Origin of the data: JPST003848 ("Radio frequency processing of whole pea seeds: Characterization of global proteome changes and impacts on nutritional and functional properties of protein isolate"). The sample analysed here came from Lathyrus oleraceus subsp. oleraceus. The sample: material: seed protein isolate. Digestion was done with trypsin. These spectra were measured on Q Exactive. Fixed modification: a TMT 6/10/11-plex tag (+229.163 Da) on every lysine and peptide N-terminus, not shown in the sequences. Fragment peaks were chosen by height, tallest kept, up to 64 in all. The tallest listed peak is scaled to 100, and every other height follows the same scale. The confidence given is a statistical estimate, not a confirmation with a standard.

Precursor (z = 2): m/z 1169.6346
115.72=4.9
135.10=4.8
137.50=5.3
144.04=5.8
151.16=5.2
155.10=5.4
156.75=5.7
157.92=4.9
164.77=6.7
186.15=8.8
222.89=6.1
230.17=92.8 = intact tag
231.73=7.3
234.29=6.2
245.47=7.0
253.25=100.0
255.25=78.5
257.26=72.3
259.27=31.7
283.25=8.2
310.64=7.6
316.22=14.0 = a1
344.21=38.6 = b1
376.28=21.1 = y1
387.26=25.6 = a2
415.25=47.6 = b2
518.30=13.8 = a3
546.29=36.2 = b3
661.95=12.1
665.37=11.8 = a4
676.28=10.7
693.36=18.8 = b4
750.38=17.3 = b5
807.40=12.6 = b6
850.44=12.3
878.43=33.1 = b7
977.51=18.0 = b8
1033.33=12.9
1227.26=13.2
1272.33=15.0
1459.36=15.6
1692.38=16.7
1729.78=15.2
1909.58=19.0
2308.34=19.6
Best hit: NAMFGGAVTGALVSAASNNK
Probability: 90%
Chemical formula: C95[13C]8H170N26[15N]2O31S | Calculated mass: 2337.2517 Da | Error: +1.3 ppm | Matched intensity: 42% | Protein's organism: Pisum sativum